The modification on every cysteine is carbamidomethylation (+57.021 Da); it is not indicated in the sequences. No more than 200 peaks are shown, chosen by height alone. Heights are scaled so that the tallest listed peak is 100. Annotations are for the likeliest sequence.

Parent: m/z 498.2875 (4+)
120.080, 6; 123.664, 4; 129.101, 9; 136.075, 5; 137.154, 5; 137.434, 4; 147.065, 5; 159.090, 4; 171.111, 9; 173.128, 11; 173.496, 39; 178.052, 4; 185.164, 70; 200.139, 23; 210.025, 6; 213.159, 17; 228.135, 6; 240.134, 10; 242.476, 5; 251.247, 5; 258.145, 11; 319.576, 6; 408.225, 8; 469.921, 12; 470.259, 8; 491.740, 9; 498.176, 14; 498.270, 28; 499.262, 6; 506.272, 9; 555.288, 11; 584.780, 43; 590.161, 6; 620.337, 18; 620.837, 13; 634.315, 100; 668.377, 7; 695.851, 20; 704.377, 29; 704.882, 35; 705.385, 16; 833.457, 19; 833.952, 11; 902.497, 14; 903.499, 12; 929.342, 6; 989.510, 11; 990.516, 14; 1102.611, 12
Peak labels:
  408.225 y4
  555.288 y5
  668.377 y6
  902.497 y8
  989.510 y9
  1102.611 y10
  620.337 y11^2
  704.377 y13^2
  469.921 y13^3
  213.159 b2
  129.101 y1-H2O
  185.164 a2
  240.134 internal IGS-H2O
  258.145 internal IGS
  506.272 internal PAHLS
  120.080 imm(F)
  470.259 y13^3 13C
  620.837 y11^2 13C
  704.882 y13^2 13C
  705.385 y13^2 13C2
  903.499 y8 13C
Possible sequences: {"LVIGSLPAHLSPHLFGGFK": "99%"}
Molecular formula: C96H148N24O22
Calculated monoisotopic mass: 1989.1200 Da
Error: +0.4 ppm
Share of listed intensity explained: 45%
Organism: Mus musculus
Neutral mass: 1989.121 Da
Residues whose order the peaks leave open: L1-V2, I3-L6, P7-A8, P12-H13, G16-K19

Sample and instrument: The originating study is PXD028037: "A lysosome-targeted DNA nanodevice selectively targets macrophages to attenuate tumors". Organism: Mus musculus. The study asks why tumor-associated macrophages cross-present antigens poorly, linking this to hyperactive lysosomal cysteine protease activity, and tests a lysosome-targeted DNA nanodevice (E64-DNA) that inhibits these proteases in mouse tumor models. Proteomics compared whole-cell lysates of M1 and M2 bone marrow-derived macrophages and sorted M1-like and M2-like tumor-associated macrophages. Protein digestion was performed with trypsin. The spectra come from Orbitrap Fusion Lumos, and fragmentation was by HCD.